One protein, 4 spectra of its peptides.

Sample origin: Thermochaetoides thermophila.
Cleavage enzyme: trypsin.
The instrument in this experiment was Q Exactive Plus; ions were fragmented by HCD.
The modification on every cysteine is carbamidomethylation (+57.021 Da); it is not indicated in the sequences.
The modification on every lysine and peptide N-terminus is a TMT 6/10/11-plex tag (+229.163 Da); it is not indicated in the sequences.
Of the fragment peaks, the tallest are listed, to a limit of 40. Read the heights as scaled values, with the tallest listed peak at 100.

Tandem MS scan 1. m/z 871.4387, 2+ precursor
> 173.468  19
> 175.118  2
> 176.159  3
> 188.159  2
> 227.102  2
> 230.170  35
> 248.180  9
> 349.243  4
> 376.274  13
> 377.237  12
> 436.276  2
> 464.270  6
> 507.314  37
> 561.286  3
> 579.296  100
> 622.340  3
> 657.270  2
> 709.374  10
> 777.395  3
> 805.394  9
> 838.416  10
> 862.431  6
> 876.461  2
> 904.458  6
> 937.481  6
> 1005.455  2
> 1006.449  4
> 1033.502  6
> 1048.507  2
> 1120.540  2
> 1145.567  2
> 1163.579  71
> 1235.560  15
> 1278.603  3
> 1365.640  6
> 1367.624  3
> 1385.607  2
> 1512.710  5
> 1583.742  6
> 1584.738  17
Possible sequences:
#1 FSDPEVQ[Deamidated]SDMK (prob. 0.99)
Identified fragments: b3 = 579.296; y8 = 1163.579; y2 = 507.314; intact tag = 230.170; b9 = 1235.560; y1 = 376.274; b1 = 377.237; y4 = 709.374; y5 = 838.416; b5 = 805.394; y10 = 1365.640; y6 = 937.481; b2 = 464.270; b7 = 1033.502; p-H2O^2 = 862.431; b6 = 904.458; a1 = 349.243; y3 = 622.340; a5 = 777.395; y9 = 1278.603; b3-H2O = 561.286; a6 = 876.461; y8-H2O = 1145.567; int. PE = 227.102; a2 = 436.276; int. PEVQ[Deamidated]SD = 657.270; b8 = 1120.540; y7-H2O = 1048.507

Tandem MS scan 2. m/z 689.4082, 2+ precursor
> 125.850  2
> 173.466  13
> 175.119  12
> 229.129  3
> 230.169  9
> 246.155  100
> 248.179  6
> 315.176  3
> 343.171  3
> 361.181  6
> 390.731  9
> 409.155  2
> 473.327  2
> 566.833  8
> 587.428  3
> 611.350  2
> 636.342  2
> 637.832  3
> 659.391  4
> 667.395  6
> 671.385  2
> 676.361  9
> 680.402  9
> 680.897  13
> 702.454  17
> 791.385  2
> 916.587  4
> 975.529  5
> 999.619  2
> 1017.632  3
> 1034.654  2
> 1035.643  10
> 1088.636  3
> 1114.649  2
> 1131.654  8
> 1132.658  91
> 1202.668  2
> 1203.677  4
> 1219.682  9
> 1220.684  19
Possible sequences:
#1 KDLTTN[Deamidated]AR (prob. 0.99)
Identified fragments: y2 = 246.155; b6 = 1132.658; b2 = 702.454; p-NH3^2 = 680.897; y1 = 175.119; intact tag = 230.169; y6 = 676.361; p-H2O^2 = 680.402; b6^2 = 566.833; y3 = 361.181; b4 = 916.587; y3-H2O = 343.171; b5 = 1017.632; y2-NH3 = 229.129; b1 = 587.428; b5-H2O = 999.619; b6-H2O = 1114.649; y7 = 791.385

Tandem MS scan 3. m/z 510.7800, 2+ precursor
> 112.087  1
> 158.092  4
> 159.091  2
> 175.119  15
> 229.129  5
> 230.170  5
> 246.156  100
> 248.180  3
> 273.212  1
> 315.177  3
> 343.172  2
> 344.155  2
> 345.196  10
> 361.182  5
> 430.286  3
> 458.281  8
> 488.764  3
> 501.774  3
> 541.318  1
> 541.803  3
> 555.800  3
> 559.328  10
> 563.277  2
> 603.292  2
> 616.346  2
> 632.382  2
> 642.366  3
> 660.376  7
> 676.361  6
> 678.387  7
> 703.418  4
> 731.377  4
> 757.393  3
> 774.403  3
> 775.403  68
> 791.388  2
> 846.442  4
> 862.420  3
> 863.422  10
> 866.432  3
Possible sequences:
#1 DLTTN[Deamidated]AR (prob. 0.99)
Identified fragments: y2 = 246.156; b5 = 775.403; y1 = 175.119; b1 = 345.196; b3 = 559.328; b2 = 458.281; b4 = 660.376; y6 = 676.361; intact tag = 230.170; y3 = 361.182; y2-NH3 = 229.129; y1-NH3 = 158.092; b6 = 846.442; b5-H2O = 757.393; p-H2O^2 = 501.774; a2 = 430.286; b4-H2O = 642.366; y3-NH3 = 344.155; y3-H2O = 343.172; a4 = 632.382; y5 = 563.277; b3-H2O = 541.318; immonium R-NH3 = 112.087

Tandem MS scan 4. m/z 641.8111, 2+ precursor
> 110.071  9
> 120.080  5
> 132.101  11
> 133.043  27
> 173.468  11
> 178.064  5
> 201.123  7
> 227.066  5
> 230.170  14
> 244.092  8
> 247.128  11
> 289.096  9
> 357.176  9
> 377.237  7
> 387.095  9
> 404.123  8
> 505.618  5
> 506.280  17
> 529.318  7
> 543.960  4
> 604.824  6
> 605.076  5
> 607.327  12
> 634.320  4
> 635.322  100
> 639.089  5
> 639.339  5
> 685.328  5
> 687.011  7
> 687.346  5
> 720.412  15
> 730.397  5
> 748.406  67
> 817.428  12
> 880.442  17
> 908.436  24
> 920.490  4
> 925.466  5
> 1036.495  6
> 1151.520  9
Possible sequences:
#1 FEELCQDL (prob. 0.99)
Identified fragments: b3 = 635.322; b4 = 748.406; immonium C(cam) = 133.043; b5 = 908.436; a5 = 880.442; b2 = 506.280; a4 = 720.412; intact tag = 230.170; a3 = 607.327; y2 = 247.128; y1 = 132.101; y3-H2O = 357.176; int. CQ = 289.096; b7 = 1151.520; int. CQD = 404.123; int. QD = 244.092; b1 = 377.237; b6 = 1036.495; b4-H2O = 730.397; immonium F = 120.080

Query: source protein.
Heat shock protein 70-like protein (CTHT_0007430, G0RYP6, Chaetomium thermophilum).

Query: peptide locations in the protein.
FSDPEVQSDMK (76-86), KDLTTNAR (249-256), DLTTNAR (250-256), FEELCQDL (300-307).

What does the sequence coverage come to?
Coverage by residue: 27 of 649 (4%).